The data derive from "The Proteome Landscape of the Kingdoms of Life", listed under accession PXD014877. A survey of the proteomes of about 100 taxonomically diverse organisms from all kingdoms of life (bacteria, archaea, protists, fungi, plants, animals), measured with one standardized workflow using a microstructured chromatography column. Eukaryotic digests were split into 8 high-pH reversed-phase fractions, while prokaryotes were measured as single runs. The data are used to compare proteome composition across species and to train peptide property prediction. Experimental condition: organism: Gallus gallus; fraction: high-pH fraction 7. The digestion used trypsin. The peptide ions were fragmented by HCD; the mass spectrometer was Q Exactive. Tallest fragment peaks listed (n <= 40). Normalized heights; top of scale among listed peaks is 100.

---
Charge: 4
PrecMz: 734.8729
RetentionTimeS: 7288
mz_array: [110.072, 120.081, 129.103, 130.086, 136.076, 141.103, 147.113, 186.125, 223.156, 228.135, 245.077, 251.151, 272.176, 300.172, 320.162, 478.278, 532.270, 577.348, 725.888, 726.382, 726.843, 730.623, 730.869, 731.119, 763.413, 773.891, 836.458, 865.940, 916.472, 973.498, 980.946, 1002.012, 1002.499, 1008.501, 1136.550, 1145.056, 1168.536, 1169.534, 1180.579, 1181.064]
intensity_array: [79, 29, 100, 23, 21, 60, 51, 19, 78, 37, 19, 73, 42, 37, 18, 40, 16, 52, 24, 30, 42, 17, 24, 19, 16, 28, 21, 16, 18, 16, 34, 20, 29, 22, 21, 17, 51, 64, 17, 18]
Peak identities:
- 147.113: y1 +K
- 836.458: y7
- 773.891: y13++
- 865.940: y15++ +AL
- 916.472: y16++ +T
- 1002.012: y18++ +GN
- 1145.056: y21++ +DGN
- 1180.579: y22++ +A
- 251.151: b2 +HI
- 478.278: b4 +IN
- 577.348: b5 +V
- 763.413: b7 +AD
- 129.103: y1-H2O
- 130.086: y1-NH3
- 1136.550: y21-NH3++
- 223.156: a2
- 730.623: precursor-NH3++++
- 228.135: int IN
- 110.072: H immonium
- 120.081: F immonium
- 136.076: Y immonium
- 730.869: precursor-NH3++++ isotope
- 731.119: precursor-NH3++++ 2nd isotope
Candidate: HIINVADGNGNTALHYSVSHSNFEIVK [0.90]
Elemental formula: C129H198N38O41
Intensity explained: 60%
Bonds covered: 11 of 26
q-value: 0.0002
From protein: KN motif and ankyrin repeat domains 1 (KANK1, A0A8V0YAJ6)
Measured neutral mass: 2935.462 Da
Residues whose order the peaks leave open: H1-I2, I3-N4, G8-N9, G10-N11, A13-L14, H15-H20, S21-V26